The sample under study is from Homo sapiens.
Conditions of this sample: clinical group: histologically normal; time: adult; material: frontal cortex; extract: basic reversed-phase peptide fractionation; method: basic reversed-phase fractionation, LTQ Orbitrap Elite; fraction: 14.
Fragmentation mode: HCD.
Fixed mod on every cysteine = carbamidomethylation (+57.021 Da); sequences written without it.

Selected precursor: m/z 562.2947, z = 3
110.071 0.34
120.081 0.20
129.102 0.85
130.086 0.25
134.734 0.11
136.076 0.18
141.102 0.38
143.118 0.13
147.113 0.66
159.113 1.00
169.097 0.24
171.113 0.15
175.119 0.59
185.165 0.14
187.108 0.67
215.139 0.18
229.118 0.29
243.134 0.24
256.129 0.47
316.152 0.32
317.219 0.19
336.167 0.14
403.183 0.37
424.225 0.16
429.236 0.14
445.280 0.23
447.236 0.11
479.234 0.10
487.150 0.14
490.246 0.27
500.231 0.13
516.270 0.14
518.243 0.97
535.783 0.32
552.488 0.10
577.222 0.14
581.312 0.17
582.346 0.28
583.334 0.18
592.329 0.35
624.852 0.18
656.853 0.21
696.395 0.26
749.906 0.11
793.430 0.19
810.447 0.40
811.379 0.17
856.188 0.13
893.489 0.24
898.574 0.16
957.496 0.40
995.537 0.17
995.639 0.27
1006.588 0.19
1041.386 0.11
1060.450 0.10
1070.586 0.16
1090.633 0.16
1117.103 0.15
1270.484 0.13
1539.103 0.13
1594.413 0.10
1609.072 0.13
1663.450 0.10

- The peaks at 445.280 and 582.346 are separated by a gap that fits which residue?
  The gap equals 137.066 and corresponds to histidine (H), which has a residue mass of 137.059.

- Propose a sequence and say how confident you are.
  VSSVELLM(ox)NNHQGIK [confident]

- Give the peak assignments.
  y3++: 159.113
y1-H2O: 129.102
b2: 187.108
y1: 147.113
b3-H2O: 256.129
int SSVE: 403.183
immonium H: 110.071
y9++: 535.783
int SVE: 316.152
y5: 582.346
y1-NH3: 130.086
b2-H2O: 169.097
y4: 445.280
y3: 317.219
int SVEL: 429.236
y8-CH4SO++: 447.236
y8++: 479.234

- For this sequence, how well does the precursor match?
  A theoretical m/z of 562.2944 puts the error at +0.5 ppm.